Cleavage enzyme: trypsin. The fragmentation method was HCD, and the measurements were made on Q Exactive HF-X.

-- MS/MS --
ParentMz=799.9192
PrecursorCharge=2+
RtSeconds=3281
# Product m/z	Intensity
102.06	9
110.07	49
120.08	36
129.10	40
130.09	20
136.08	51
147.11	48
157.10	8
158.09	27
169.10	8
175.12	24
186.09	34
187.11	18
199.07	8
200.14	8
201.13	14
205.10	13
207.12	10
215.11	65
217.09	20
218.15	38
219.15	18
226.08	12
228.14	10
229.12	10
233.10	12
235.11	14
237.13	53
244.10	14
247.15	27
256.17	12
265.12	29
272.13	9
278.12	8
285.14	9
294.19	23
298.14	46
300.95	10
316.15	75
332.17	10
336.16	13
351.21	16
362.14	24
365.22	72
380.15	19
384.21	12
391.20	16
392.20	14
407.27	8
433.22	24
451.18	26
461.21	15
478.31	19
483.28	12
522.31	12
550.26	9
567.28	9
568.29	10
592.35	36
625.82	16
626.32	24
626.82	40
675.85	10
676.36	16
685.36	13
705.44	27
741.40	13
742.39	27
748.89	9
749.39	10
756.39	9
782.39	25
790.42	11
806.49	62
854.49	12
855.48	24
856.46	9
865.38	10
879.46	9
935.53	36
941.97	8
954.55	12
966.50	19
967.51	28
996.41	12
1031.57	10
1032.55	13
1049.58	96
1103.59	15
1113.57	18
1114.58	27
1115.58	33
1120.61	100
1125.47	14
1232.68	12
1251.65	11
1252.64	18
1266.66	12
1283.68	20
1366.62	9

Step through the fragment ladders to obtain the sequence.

Neutral precursor mass: 1597.824 Da, from m/z 799.9192 at charge 2+.

We read the y series from the C-terminus, starting from water plus a proton (19.018):
y1 147.11: +128.09 = K
y2 218.15: +71.04 = A
y3 365.22: +147.07 = F
y4 478.31: +113.09 = L/I
y5 592.35: +114.04 = N
y6 705.44: +113.09 = L/I
y7 806.49: +101.05 = T
y8 935.53: +129.04 = E
y9 1049.58: +114.05 = N
y10 1120.61: +71.03 = A
y11 1283.68: +163.07 = Y
Gap from the last y ion to MH+: 315.15 = a gap (residues unknown)

The b ions, taken from the N-terminus, build up from a proton (1.007):
b2 215.11: +214.10 = a gap, perhaps D + V
b3 316.15: +101.04 = T
b5 550.26: +234.11 = a gap, perhaps A + Y, or F + S, or H + P

So far the sequence reads [gap 214.10]TYANETLNLFAK, with masses in place of the unread parts. Mass does not tell L from I, so L stands for either.

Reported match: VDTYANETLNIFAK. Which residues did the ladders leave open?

- VD: calculated 214.095, observed 214.10
Total: 1597.799 Da calculated, 1597.824 Da from the precursor.

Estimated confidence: very strong, 99%
Peak assignments:
- 102.06: imm(E)
- 120.08: imm(F)
- 129.10: y1-H2O
- 130.09: y1-NH3
- 136.08: imm(Y)
- 147.11: y1
- 158.09: int. AN-CO
- 186.09: int. AN
- 187.11: a2
- 199.07: int. DT-H2O
- 200.14: y2-H2O
- 201.13: y2-NH3
- 207.12: int. YA-CO
- 215.11: b2
- 217.09: int. DT
- 218.15: y2
- 226.08: int. NE-H2O
- 228.14: int. LN
- 235.11: int. YA
- 237.13: int. TY-CO
- 244.10: int. NE
- 265.12: int. TY
- 298.14: b3-H2O
- 316.15: b3
- 336.16: int. TYA
- 362.14: int. DTY-H2O
- 365.22: y3
- 380.15: int. DTY
- 461.21: b4-H2O
- 478.31: y4
- 550.26: b5
- 592.35: y5
- 705.44: y6
- 806.49: y7
- 935.53: y8
- 1031.57: y9-H2O
- 1032.55: y9-NH3
- 1049.58: y9
- 1103.59: y10-NH3
- 1120.61: y10
- 1266.66: y11-NH3
- 1283.68: y11